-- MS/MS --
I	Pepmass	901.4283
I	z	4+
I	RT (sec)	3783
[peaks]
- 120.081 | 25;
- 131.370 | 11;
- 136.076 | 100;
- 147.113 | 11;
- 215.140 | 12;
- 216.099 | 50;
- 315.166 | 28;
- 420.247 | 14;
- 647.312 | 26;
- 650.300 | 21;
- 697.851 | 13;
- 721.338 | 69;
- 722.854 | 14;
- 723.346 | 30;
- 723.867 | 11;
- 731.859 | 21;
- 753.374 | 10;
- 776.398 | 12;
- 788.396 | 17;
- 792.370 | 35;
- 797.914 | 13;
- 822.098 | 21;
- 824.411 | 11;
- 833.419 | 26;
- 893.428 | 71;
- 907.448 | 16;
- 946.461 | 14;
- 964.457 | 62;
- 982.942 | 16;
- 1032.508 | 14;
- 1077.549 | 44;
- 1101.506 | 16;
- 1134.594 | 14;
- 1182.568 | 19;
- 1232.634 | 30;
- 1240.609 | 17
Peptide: TNVANFPGHSGPITSIAFSEN(deam)GYYLATAADDSSVK
Conf.: 0.45
Other contenders: TNVAN(deam)FPGHSGPITSIAFSENGYYLATAADDSSVK (0.25)
Neutral mass: 3601.684 Da
Peaks accounted for (first sequence): 147.113 -> y(1); 420.247 -> y(4); 650.300 -> y(6); 721.338 -> y(7); 792.370 -> y(8); 893.428 -> y(9); 964.457 -> y(10); 1077.549 -> y(11); 1240.609 -> y(12); 216.099 -> b(2); 315.166 -> b(3); 647.312 -> b(6); 946.461 -> y(10)-H2O; 731.859 -> b(15)-H2O^2; 788.396 -> b(16)-H2O^2; 824.411 -> b(17)-NH3^2; 215.140 -> int IT; 120.081 -> immonium F; 136.076 -> immonium Y

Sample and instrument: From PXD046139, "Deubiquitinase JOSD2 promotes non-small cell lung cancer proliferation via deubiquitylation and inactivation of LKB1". This one is from Homo sapiens. Recorded for this sample: material: cell lysate affinity pull-down. Protein cleavage by trypsin. Instrument: Q Exactive Plus (fragmentation by HCD).